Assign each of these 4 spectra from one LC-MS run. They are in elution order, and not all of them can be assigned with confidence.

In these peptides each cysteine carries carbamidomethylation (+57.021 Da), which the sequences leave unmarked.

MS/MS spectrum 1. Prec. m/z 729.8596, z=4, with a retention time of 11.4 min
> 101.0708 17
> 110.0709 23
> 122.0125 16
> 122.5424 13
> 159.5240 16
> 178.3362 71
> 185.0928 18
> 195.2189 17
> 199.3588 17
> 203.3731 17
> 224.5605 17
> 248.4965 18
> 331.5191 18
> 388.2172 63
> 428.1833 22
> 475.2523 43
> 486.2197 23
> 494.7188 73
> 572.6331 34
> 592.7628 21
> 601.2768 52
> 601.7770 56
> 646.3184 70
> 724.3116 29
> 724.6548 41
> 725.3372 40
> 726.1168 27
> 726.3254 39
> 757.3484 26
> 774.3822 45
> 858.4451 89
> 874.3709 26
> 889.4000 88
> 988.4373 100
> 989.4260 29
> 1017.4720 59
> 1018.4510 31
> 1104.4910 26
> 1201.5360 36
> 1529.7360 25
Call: IVIHHKGGQAHHGTQNPSQDQGNSPSGK 0.90
Mods: none | Theoretical neutral mass: 2915.4135 Da | Protein match: Semenogelin-2 (SEMG2, Q02383) | Location: 126-153
Peak annotations:
> 101.0708 17 [imm Q]
> 110.0709 23 [imm H]
> 122.0125 16 [?]
> 122.5424 13 [?]
> 159.5240 16 [?]
> 178.3362 71 [?]
> 185.0928 18 [int PS]
> 195.2189 17 [?]
> 199.3588 17 [?]
> 203.3731 17 [?]
> 224.5605 17 [?]
> 248.4965 18 [?]
> 331.5191 18 [?]
> 388.2172 63 [y4]
> 428.1833 22 [?]
> 475.2523 43 [y5]
> 486.2197 23 [?]
> 494.7188 73 [?]
> 572.6331 34 [b16^3+]
> 592.7628 21 [y12-NH3^2+]
> 601.2768 52 [y12^2+]
> 601.7770 56 [y12^2+ iso1]
> 646.3184 70 [y7]
> 724.3116 29 [?]
> 724.6548 41 [?]
> 725.3372 40 [?]
> 726.1168 27 [?]
> 726.3254 39 [?]
> 757.3484 26 [y8-NH3]
> 774.3822 45 [y8]
> 858.4451 89 [b16^2+]
> 874.3709 26 [?]
> 889.4000 88 [y9]
> 988.4373 100 [?]
> 989.4260 29 [?]
> 1017.4720 59 [y10]
> 1018.4510 31 [?]
> 1104.4910 26 [y11]
> 1201.5360 36 [y12]
> 1529.7360 25 [?]

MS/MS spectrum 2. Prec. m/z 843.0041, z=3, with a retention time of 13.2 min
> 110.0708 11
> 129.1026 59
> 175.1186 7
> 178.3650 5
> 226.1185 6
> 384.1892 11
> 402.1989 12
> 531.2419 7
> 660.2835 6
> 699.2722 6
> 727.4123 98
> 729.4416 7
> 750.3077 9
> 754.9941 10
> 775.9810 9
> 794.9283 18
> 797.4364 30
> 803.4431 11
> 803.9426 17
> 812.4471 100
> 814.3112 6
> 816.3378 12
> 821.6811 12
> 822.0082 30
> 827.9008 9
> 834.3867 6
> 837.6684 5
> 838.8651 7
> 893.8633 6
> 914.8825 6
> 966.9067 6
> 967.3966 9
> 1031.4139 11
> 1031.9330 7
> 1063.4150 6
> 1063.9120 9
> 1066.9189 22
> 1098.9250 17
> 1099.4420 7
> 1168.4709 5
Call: SDKAEEQCQEHQ[Deamidated]ELDCTSGM[Oxidation]K 0.40 / SDKAEEQCQ[Deamidated]EHQELDCTSGM[Oxidation]K 0.25 / SDKAEEQ[Deamidated]CQEHQELDCTSGM[Oxidation]K 0.20
Protein match: A-kinase anchor protein 4 (AKAP4, Q5JQC9) | Location: 670-690
Peak annotations under the best match:
> 110.0708 11 [imm H]
> 129.1026 59 [y1-H2O]
> 175.1186 7 [?]
> 178.3650 5 [?]
> 226.1185 6 [?]
> 384.1892 11 [b4-H2O]
> 402.1989 12 [b4]
> 531.2419 7 [b5]
> 660.2835 6 [b6]
> 699.2722 6 [y6]
> 727.4123 98 [?]
> 729.4416 7 [?]
> 750.3077 9 [y7-CH4SO]
> 754.9941 10 [?]
> 775.9810 9 [?]
> 794.9283 18 [?]
> 797.4364 30 [?]
> 803.4431 11 [?]
> 803.9426 17 [?]
> 812.4471 100 [?]
> 814.3112 6 [y7]
> 816.3378 12 [?]
> 821.6811 12 [?]
> 822.0082 30 [?]
> 827.9008 9 [?]
> 834.3867 6 [?]
> 837.6684 5 [?]
> 838.8651 7 [?]
> 893.8633 6 [?]
> 914.8825 6 [b15^2+]
> 966.9067 6 [?]
> 967.3966 9 [?]
> 1031.4139 11 [y17-CH4SO^2+]
> 1031.9330 7 [?]
> 1063.4150 6 [y17^2+]
> 1063.9120 9 [y17^2+ iso1]
> 1066.9189 22 [?]
> 1098.9250 17 [y18^2+]
> 1099.4420 7 [?]
> 1168.4709 5 [y10-NH3]

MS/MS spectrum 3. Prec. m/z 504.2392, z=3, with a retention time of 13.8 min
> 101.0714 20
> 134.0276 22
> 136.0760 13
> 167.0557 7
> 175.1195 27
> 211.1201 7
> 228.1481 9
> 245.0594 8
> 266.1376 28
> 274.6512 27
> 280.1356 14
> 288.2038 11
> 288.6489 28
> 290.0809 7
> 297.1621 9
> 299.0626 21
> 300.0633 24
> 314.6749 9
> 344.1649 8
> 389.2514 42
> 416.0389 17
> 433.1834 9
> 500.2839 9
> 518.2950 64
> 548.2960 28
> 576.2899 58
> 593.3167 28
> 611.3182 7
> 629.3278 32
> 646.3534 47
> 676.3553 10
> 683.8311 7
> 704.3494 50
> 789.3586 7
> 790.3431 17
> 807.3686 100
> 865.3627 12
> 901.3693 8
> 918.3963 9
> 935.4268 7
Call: ARYNAQCQ[Deamidated]ETIR 0.75 / ARYNAQ[Deamidated]CQETIR 0.25
Protein match: Midkine (MDK, P21741) | Location: 110-121
Peak annotations under the best match:
> 101.0714 20 [imm Q]
> 134.0276 22 [?]
> 136.0760 13 [imm Y]
> 167.0557 7 [?]
> 175.1195 27 [y1]
> 211.1201 7 [b2-NH3]
> 228.1481 9 [b2]
> 245.0594 8 [?]
> 266.1376 28 [?]
> 274.6512 27 [?]
> 280.1356 14 [b5-NH3^2+]
> 288.2038 11 [y2]
> 288.6489 28 [b5^2+]
> 290.0809 7 [int CQ[Deamidated]]
> 297.1621 9 [?]
> 299.0626 21 [?]
> 300.0633 24 [?]
> 314.6749 9 [?]
> 344.1649 8 [b6-NH3^2+]
> 389.2514 42 [y3]
> 416.0389 17 [?]
> 433.1834 9 [?]
> 500.2839 9 [y4-H2O]
> 518.2950 64 [y4]
> 548.2960 28 [a5]
> 576.2899 58 [b5]
> 593.3167 28 [?]
> 611.3182 7 [?]
> 629.3278 32 [y5-H2O]
> 646.3534 47 [?]
> 676.3553 10 [a6]
> 683.8311 7 [?]
> 704.3494 50 [b6]
> 789.3586 7 [y6-H2O]
> 790.3431 17 [y6-NH3]
> 807.3686 100 [y6]
> 865.3627 12 [?]
> 901.3693 8 [?]
> 918.3963 9 [y7-NH3]
> 935.4268 7 [y7]

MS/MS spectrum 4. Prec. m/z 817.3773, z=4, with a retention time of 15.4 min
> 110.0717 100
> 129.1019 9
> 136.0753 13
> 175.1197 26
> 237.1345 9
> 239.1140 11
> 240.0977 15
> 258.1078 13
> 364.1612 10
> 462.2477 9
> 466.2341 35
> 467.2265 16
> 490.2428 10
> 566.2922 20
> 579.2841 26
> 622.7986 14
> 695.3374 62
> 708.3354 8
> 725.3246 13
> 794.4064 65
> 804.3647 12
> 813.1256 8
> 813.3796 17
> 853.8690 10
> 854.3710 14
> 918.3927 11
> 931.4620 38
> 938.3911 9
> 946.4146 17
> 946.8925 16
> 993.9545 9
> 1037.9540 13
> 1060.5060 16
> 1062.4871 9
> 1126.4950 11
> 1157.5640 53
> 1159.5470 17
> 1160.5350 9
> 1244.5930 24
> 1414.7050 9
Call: QQLHGQEQGHHGQ[Deamidated]EEQGLSPEHVEVYER 0.40 / QQLHGQEQGHHGQEEQ[Deamidated]GLSPEHVEVYER 0.35 / Q[Deamidated]QLHGQEQGHHGQEEQGLSPEHVEVYER 0.05
Protein match: Protamine-2 (PRM2, P04554) | Location: 19-46
Peak annotations under the best match:
> 110.0717 100 [imm H]
> 129.1019 9 [?]
> 136.0753 13 [imm Y]
> 175.1197 26 [y1]
> 237.1345 9 [int HV]
> 239.1140 11 [b2-H2O]
> 240.0977 15 [b2-NH3]
> 258.1078 13 [int QE]
> 364.1612 10 [int PEH]
> 462.2477 9 [?]
> 466.2341 35 [y7^2+]
> 467.2265 16 [y3]
> 490.2428 10 [b4-NH3]
> 566.2922 20 [y4]
> 579.2841 26 [y9^2+]
> 622.7986 14 [y10^2+]
> 695.3374 62 [y5]
> 708.3354 8 [?]
> 725.3246 13 [b13-NH3^2+]
> 794.4064 65 [y6]
> 804.3647 12 [b7-NH3]
> 813.1256 8 [parent-NH3^4+]
> 813.3796 17 [parent-NH3^4+ iso1]
> 853.8690 10 [b15-H2O^2+]
> 854.3710 14 [b15-NH3^2+]
> 918.3927 11 [b16-NH3^2+]
> 931.4620 38 [y7]
> 938.3911 9 [?]
> 946.4146 17 [b17-H2O^2+]
> 946.8925 16 [b17-NH3^2+]
> 993.9545 9 [y17^2+]
> 1037.9540 13 [?]
> 1060.5060 16 [y8]
> 1062.4871 9 [y18^2+]
> 1126.4950 11 [b10-NH3]
> 1157.5640 53 [y9]
> 1159.5470 17 [?]
> 1160.5350 9 [?]
> 1244.5930 24 [y10]
> 1414.7050 9 [y12]

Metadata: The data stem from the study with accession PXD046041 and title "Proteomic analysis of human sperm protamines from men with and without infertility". Species: Homo sapiens. The study assesses protamine isoforms and post-translational modifications in human sperm to find how they differ in infertile men with reduced sperm motility or low sperm count. Sperm from fertile normozoospermic men, infertile asthenozoospermic men and infertile oligoasthenoteratozoospermic men were analysed by top-down and bottom-up LC-MS. These bottom-up runs digest gel-isolated protamine bands with trypsin, chymotrypsin or elastase. Experimental condition: material: sperm; extract: acid-extracted protamines, gel bands of protamine 1 and 2. Protease used: trypsin. Instrument | Orbitrap Fusion Lumos.